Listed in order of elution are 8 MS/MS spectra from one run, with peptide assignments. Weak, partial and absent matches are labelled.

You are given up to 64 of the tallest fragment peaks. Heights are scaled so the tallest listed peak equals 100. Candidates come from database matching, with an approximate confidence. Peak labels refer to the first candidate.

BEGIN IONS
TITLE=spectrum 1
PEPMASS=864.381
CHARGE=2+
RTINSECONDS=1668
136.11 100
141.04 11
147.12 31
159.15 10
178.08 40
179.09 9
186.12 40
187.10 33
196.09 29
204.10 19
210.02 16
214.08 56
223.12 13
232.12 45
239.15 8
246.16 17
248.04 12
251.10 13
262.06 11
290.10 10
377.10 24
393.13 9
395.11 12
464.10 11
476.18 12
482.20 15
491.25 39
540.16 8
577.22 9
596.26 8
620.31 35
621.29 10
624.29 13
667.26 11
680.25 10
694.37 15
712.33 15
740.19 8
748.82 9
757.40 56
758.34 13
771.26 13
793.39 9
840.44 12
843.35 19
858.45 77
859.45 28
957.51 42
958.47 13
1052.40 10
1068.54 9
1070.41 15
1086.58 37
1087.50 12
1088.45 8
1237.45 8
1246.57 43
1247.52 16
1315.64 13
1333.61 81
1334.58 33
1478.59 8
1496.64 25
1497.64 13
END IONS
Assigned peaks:
136.11: imm(Y)
147.12: y1
204.10: a2
214.08: b2-H2O
232.12: b2
246.16: y2
377.10: b3-H2O
395.11: b3
464.10: b4-H2O
482.20: b4
491.25: y5
620.31: y6
621.29: y6 isotope
624.29: b5-H2O or y11++
667.26: y12++
748.82: y13++
757.40: y7
758.34: y7 isotope
771.26: b6
840.44: y8-H2O
858.45: y8
859.45: y8 isotope
957.51: y9
958.47: y9 isotope
1068.54: y10-H2O
1086.58: y10
1087.50: y10 isotope
1237.45: b10
1246.57: y11
1247.52: y11 isotope
1315.64: y12-H2O
1333.61: y12
1334.58: y12 isotope
1478.59: y13-H2O
1496.64: y13
1497.64: y13 isotope
Candidates, best first:
#1 [Carbamidomethyl]-SSYSC[Carbamidomethyl]EVTHEGSTVK (0.75)

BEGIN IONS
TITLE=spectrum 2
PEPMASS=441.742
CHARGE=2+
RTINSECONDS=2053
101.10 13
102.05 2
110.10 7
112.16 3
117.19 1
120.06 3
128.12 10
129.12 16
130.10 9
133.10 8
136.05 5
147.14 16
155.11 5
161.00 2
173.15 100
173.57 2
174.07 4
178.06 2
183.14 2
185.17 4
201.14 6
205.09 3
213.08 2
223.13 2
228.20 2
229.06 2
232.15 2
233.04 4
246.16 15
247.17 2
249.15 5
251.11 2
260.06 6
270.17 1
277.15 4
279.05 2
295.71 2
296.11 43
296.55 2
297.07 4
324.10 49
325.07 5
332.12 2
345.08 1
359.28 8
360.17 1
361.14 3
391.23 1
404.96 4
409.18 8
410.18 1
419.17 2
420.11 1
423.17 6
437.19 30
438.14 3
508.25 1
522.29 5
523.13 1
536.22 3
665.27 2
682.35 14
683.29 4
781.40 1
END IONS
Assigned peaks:
129.12: y1-H2O
136.05: imm(Y)
147.14: y1
173.15: a2
183.14: b2-H2O
201.14: b2
228.20: y2-H2O
229.06: y2-NH3
246.16: y2
359.28: y3
360.17: y3 isotope
361.14: b3
522.29: y4
523.13: y4 isotope
682.35: y5
683.29: y5 isotope
Candidates, best first:
#1 TVC[Carbamidomethyl]YIVK (0.99)
PTMs: carbamidomethylation on C3 | Cleavages seen: 5 of 6 | Peptide ends: one end was not made by the enzyme

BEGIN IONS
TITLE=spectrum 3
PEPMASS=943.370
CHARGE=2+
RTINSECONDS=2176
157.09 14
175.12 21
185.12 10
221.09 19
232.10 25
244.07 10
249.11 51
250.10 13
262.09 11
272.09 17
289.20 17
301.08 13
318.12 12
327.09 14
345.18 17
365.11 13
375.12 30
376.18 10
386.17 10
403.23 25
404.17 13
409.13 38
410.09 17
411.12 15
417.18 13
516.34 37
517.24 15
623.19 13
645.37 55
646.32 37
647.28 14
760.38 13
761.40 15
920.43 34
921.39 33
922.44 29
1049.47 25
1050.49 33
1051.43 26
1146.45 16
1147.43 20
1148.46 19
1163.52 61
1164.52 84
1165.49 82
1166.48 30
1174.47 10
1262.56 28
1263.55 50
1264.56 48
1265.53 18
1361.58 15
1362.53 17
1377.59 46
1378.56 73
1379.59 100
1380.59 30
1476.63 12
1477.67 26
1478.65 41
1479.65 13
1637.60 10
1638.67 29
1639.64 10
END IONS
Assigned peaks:
157.09: y1-H2O
175.12: y1
221.09: a2
232.10: b2-NH3
249.11: b2
272.09: y2-NH3
289.20: y2
386.17: y3-NH3
403.23: y3
409.13: b3
516.34: y4
517.24: y4 isotope
623.19: b5
645.37: y5
760.38: y6
920.43: y7
1049.47: y8
1146.45: y9-H2O
1147.43: y9-NH3
1148.46: y9-NH3 isotope
1164.52: y9
1263.55: y10
1264.56: y10 isotope
1361.58: y11-NH3
1378.56: y11
1477.67: y12
1637.60: y13
Candidates, best first:
#1 M[Oxidation]TC[Carbamidomethyl]VDVN[Deamidated]EC[Carbamidomethyl]DELNNR (0.80)
#2 M[Oxidation]TC[Carbamidomethyl]VDVNEC[Carbamidomethyl]DELN[Deamidated]NR (0.10)

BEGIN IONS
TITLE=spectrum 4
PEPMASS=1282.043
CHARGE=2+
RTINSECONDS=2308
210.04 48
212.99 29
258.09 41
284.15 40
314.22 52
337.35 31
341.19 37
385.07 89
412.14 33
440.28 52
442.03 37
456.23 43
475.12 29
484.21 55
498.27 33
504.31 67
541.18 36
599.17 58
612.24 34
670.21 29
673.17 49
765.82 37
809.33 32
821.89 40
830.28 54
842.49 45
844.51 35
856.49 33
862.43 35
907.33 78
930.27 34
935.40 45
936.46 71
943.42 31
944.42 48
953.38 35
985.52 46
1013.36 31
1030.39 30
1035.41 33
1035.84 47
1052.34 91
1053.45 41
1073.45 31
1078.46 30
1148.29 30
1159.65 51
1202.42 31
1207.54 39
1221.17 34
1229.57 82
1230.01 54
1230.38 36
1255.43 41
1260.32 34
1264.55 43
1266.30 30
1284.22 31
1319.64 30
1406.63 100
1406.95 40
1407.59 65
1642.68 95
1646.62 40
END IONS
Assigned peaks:
314.22: b3
385.07: b4
484.21: b5
504.31: y4
599.17: b6
935.40: y7
953.38: b9
1030.39: y8-H2O or b18++
1052.34: b10
1053.45: b10 isotope
1264.55: y10
Candidates, best first:
#1 TPDAVDGC[Carbamidomethyl]HVSC[Carbamidomethyl]SELM[Carbamidomethyl]ENDIEK (0.25)
#2 TPDAVDGC[Carbamidomethyl]HVSC[Carbamidomethyl]SELME[Carbamidomethyl]NDIEK (0.10)

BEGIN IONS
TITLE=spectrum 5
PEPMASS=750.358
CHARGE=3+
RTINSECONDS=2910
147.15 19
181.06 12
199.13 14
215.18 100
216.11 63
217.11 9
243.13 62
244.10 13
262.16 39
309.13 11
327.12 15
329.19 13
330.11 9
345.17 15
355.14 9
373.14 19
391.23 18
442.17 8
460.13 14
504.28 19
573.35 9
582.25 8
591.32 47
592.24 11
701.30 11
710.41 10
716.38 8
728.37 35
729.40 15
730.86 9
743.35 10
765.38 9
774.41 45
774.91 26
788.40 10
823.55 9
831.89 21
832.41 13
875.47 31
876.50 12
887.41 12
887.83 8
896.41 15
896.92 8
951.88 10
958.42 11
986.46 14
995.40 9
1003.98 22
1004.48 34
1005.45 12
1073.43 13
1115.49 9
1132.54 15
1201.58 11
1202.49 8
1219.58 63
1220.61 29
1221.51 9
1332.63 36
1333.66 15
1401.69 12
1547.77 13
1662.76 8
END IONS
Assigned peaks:
147.15: y1
215.18: a2
243.13: b2
262.16: y2
373.14: y3-H2O
391.23: y3
504.28: y4
573.35: y5-H2O
591.32: y5
592.24: y5 isotope
710.41: y6-H2O
728.37: y6
729.40: y6 isotope
730.86: y12++
765.38: y13-H2O++
774.41: y13++
831.89: y14++
875.47: y7
876.50: y7 isotope
887.41: y15-H2O++
896.41: y15++
986.46: y8-H2O
1003.98: y17++
1004.48: y8
1005.45: y8 isotope
1115.49: y9-NH3
1132.54: y9
1201.58: y10-H2O
1202.49: y10-H2O isotope
1219.58: y10
1220.61: y10 isotope
1332.63: y11
1333.66: y11 isotope
1547.77: y13
1662.76: y14
Candidates, best first:
#1 IESQEN[Deamidated]SKLSQEFHSLEDK (0.85)
PTMs: deamidation on N6 | Cleavages seen: 16 of 18

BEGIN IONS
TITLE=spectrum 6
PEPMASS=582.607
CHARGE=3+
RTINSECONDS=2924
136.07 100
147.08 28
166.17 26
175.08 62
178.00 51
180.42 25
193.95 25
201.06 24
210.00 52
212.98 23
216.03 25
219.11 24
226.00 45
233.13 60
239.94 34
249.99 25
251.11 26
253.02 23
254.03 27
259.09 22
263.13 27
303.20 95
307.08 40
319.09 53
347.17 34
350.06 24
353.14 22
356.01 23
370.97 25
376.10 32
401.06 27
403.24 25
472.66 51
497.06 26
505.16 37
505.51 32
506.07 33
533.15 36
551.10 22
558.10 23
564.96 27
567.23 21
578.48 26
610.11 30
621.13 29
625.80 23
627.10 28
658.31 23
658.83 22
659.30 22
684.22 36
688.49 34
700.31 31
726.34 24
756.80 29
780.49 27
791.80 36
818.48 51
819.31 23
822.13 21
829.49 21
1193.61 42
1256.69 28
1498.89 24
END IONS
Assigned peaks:
136.07: imm(Y)
147.08: y1
254.03: b4++ or y4++
350.06: b3
621.13: y12++ or b12++
756.80: b14++ or y14++
791.80: y15++
Candidates, best first:
#1 YADRSGNSSSSQK[Carbamidomethyl]SSK (0.15)
#2 TSNQDISASSQNHQTK (0.15)
#3 [Carbamidomethyl]-YADRSGNSSSSQKSSK (0.10)

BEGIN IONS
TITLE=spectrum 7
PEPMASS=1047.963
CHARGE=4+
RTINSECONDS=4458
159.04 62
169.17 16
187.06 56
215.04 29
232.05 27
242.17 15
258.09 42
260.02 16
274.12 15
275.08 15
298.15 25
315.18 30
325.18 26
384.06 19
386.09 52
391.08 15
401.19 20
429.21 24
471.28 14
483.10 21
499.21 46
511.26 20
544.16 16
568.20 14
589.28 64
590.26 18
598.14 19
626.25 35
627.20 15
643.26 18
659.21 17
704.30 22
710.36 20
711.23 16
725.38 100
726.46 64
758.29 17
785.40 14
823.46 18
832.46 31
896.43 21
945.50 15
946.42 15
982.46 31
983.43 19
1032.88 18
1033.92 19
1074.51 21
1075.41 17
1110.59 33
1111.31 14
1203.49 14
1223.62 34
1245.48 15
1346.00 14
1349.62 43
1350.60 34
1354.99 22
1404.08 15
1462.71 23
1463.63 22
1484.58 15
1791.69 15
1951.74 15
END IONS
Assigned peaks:
159.04: imm(W)
187.06: a2
215.04: b2
315.18: y3-NH3
401.19: b3
429.21: y4
511.26: b4-H2O
589.28: y5
590.26: y5 isotope
626.25: b5
627.20: b5 isotope
704.30: y6
725.38: b6
832.46: y7
896.43: y15++
945.50: y8
982.46: b8
983.43: b8 isotope
1032.88: y17++
1074.51: y9
1075.41: y9 isotope
1110.59: b9
1223.62: b10
1349.62: y11
1350.60: y11 isotope
1354.99: b23-H2O++
1404.08: y24++
1462.71: y12
1463.63: y12 isotope
1791.69: y15
1951.74: y16
Candidates, best first:
#1 DVWKPVPC[Carbamidomethyl]QIC[Carbamidomethyl]VC[Carbamidomethyl]DN[Ammonia-loss]GNVLC[Carbamidomethyl]DDVIC[Carbamidomethyl]DELKDC[Carbamidomethyl]PNAK (0.35)
#2 DVWKPVPC[Carbamidomethyl]QIC[Carbamidomethyl]VC[Carbamidomethyl]DNGN[Ammonia-loss]VLC[Carbamidomethyl]DDVIC[Carbamidomethyl]DELKDC[Carbamidomethyl]PNAK (0.35)

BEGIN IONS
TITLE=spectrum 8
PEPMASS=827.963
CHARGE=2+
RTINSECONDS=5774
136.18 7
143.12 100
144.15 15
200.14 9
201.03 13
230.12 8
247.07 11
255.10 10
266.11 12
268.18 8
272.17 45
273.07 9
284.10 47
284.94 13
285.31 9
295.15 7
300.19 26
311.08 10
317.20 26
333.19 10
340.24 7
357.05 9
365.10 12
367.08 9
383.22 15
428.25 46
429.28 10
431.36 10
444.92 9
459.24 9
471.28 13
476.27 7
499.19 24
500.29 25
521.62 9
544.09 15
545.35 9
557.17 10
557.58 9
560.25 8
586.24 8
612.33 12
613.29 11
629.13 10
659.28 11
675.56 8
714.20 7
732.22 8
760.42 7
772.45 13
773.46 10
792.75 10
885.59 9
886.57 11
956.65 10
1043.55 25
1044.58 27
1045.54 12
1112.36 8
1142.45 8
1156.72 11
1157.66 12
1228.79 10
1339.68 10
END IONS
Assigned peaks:
143.12: a1
266.11: y2-H2O
272.17: a2
284.10: y2
300.19: b2
428.25: b3
429.28: b3 isotope
431.36: y3
471.28: a4
499.19: b4
544.09: y4
612.33: b5
659.28: y5
772.45: y6
885.59: y7
956.65: y8
1043.55: y9
1156.72: y10
Candidates, best first:
#1 [Carbamidomethyl]-LEQAISALIDLFHK (0.70)

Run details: Digested with trypsin. Fragmentation by HCD. Fragment tolerance: 0.5 m/z.